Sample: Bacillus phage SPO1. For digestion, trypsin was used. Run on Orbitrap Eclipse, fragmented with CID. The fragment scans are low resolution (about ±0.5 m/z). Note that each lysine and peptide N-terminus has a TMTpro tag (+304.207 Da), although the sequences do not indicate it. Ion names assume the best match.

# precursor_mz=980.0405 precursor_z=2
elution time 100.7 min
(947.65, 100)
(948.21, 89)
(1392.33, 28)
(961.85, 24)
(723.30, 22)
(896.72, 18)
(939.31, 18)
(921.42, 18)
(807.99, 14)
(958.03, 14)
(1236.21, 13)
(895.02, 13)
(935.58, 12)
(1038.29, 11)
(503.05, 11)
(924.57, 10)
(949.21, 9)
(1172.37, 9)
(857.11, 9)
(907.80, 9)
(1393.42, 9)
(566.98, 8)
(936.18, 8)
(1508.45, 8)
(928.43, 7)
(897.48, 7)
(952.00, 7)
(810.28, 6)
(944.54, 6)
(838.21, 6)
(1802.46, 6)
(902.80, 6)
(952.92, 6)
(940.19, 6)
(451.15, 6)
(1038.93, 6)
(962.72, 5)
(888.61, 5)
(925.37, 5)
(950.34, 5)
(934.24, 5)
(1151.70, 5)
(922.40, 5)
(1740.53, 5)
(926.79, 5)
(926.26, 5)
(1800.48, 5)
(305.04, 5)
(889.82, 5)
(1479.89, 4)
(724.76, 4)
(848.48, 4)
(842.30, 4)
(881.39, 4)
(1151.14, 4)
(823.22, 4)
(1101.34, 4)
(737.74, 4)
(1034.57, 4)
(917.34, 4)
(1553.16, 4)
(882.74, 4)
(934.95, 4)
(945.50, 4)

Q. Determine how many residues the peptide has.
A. 13 amino acid residues.

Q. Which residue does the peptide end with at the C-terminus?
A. K, that is, lysine.

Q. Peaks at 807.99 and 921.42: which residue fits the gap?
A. The difference is 113.43, which corresponds to leucine or isoleucine (L/I), residue mass 113.08.

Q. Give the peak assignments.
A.
| m/z | ion |
|---|---|
| 451.15 | y1 |
| 723.30 | y4 |
| 838.21 | y5 |
| 1038.29 | y7 |
| 1392.33 | y11 |
| 566.98 | b2 |
| 807.99 | b5 |
| 921.42 | b6 |
| 1236.21 | b9 |
| 1508.45 | b12 |
| 922.40 | b6+i |
| 1393.42 | y11+i |

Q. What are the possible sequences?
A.
1. M[+15.9949]DGAIILSDSGQK, 0.99

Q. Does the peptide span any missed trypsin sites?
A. The peptide contains none.

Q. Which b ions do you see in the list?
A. b2, b5, b6, b9 and b12.

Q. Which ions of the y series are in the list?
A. y1, y4, y5, y7 and y11.

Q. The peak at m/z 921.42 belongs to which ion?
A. m/z 921.42 = b6; the first 6 residues (MDGAII), charge 1+.